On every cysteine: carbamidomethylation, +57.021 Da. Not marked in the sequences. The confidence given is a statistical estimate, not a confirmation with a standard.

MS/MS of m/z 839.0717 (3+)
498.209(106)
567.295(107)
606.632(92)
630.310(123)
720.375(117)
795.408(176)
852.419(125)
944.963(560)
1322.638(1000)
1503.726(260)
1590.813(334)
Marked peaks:
b12 1322.638
b15^2+ +PVA 795.408
b16^2+ +N 852.419
b18^2+ +NA 944.963
Shortlist:
* GPIENLFDHLADPVANNAWSYAT (prob. 60%)
Measured neutral mass: 2514.193 Da

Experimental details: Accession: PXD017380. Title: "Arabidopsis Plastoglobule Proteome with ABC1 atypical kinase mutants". Sample source (organism): Arabidopsis thaliana. Experimental condition: strain: Col-0; time: 2.5 weeks growth; medium: soil, 16 hour photoperiod. Proteins were digested with trypsin. The spectra were recorded on Q Exactive.